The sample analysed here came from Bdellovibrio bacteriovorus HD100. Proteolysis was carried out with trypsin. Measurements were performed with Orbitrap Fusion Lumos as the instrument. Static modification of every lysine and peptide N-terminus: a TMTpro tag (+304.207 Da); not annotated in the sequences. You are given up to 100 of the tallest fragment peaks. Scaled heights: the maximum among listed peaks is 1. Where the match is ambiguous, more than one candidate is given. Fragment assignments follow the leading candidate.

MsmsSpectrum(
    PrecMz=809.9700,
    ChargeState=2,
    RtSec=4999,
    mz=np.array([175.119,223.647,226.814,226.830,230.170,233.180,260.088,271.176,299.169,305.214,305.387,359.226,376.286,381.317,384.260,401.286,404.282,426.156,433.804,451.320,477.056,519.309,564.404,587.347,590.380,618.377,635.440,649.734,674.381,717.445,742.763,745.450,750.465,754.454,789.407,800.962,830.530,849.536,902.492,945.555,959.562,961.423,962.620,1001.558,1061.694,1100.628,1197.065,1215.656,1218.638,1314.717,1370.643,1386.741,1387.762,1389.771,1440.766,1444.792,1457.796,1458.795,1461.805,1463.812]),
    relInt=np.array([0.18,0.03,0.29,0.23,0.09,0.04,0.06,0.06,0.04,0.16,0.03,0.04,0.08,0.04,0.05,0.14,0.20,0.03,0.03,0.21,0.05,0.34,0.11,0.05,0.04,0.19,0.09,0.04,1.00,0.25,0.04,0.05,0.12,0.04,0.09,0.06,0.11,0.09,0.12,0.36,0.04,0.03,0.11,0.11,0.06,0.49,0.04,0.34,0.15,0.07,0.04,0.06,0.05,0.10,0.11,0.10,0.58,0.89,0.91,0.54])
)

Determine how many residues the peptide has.
The peptide has 12 residues.

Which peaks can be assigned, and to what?
y1 +R 175.119
y3 +LL 401.286
y5 +GE 587.347
y6 +S 674.381
y7 +D 789.407
y8 +L 902.492
y9 +V 1001.558
y10 +V 1100.628
y11 +D 1215.656
b1 +V 404.282
b2 +D 519.309
b3 +V 618.377
b4 +V 717.445
b5 +L 830.530
b6 +D 945.555
y2-NH3 271.176
y3-NH3 384.260
a1 376.286
a3 590.380
parent-H2O^2+ 800.962
internal-DSG 260.088
cleaved tag 305.214

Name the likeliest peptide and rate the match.
VDVVLDSGELLR
Confidence: 99%

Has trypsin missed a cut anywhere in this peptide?
None were missed.

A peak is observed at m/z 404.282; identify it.
Ion b1 is the peak at m/z 404.282: the first residue (V), charge 1+.